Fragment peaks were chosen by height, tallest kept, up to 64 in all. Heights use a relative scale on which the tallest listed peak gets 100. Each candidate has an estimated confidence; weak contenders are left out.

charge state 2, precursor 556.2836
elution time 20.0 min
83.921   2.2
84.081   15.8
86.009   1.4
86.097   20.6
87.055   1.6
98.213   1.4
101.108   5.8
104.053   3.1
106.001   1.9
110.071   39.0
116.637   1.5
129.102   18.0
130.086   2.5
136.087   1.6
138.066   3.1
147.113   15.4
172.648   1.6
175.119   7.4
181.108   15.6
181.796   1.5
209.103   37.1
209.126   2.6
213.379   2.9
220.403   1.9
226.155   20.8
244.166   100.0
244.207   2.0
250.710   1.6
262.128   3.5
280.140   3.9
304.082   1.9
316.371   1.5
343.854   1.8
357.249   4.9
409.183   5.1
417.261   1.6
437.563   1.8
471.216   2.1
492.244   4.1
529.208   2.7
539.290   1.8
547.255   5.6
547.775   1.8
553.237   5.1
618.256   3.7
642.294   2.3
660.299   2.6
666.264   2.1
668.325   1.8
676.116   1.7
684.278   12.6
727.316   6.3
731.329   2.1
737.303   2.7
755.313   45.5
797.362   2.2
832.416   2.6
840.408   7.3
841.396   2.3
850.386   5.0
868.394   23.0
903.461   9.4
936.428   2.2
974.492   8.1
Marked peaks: 84.081 -> imm(K-NH3) | 86.097 -> imm(L/I) | 101.108 -> imm(K) | 104.053 -> imm(M) | 110.071 -> imm(H) | 129.102 -> y1-H2O | 130.086 -> y1-NH3 | 147.113 -> y1 | 181.108 -> a2 | 209.103 -> b2 | 226.155 -> y2-H2O | 244.166 -> y2 | 262.128 -> b3-H2O | 280.140 -> b3 | 357.249 -> y3 | 409.183 -> b4 | 547.775 -> precursor-NH3²⁺ | 553.237 -> b6 | 666.264 -> b7-H2O | 684.278 -> b7 | 727.316 -> a8 | 737.303 -> b8-H2O | 755.313 -> b8 | 832.416 -> y8 | 840.408 -> a9 | 850.386 -> b9-H2O | 868.394 -> b9 | 903.461 -> y9 | 974.492 -> y10
Match: HAAESGMAIPK (0.99)
Mods: none
Calculated monoisotopic mass: 1110.5492 Da
Error: +3.1 ppm
Intensity explained: 84%
Bonds covered: 9 of 10
Measured neutral mass: 1110.553 Da

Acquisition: Biological source: Maribacter sp. MAR_2009_72. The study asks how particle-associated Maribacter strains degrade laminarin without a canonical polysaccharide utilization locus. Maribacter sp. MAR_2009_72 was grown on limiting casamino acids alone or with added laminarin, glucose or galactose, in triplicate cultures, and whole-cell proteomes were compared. Sample details: strain: MAR_2009_72 (DSM 29384); material: cells; medium: HaHa_100V with 0.3 g/L casamino acids; treatment: galactose; dose: 2 g/L; time: harvest at OD600 0.25. Cleavage enzyme: trypsin. Setup: Q Exactive HF, HCD.